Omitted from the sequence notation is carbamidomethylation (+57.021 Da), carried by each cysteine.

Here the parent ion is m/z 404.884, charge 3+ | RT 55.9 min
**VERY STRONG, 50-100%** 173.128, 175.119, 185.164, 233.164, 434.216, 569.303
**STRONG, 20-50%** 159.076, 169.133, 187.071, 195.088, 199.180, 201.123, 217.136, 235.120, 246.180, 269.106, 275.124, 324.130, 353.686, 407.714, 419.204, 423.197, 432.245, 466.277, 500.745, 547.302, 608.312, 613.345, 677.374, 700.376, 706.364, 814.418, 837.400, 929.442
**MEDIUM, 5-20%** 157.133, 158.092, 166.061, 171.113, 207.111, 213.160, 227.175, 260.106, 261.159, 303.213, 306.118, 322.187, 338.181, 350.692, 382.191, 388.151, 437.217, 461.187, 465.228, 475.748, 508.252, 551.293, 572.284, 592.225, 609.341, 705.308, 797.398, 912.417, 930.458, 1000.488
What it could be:
1) LVADNSFYRK: 99%
Formula: C55H85N15O16 | Calculated mass: 1211.6299 Da | Matched intensity: 26% | Bonds covered: 7 of 9 | Neutral mass: 1211.630 Da
Ion assignments: a2+ at 185.164 | y4+ at 613.345 | y8++ at 500.745 | y5+ at 700.376 | y6+ at 814.418 | y6++ at 407.714 | y3+ at 466.277 | y7+ at 929.442 | y7++ at 465.228 | b2+ at 213.160 | y8+ at 1000.488 | y6-NH3+ at 797.398 | y2+ at 303.213 | y7-NH3+ at 912.417 | y5++ at 350.692
Probably mixed in: FLIMHHGEVK (3+), giving y2+ at 246.180 | b2+ at 261.159 | y4+ at 432.245 | y5+ at 569.303 | y6+ at 706.364 | y7+ at 837.400

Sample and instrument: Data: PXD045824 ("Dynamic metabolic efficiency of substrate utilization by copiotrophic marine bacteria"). Organisms in this study: Alteromonas macleodii and Ruegeria pomeroyi DSS-3. Sample conditions: strain: DSS-3; material: cells; medium: acetate. Protein digestion was performed with trypsin. These spectra were measured on Orbitrap Fusion.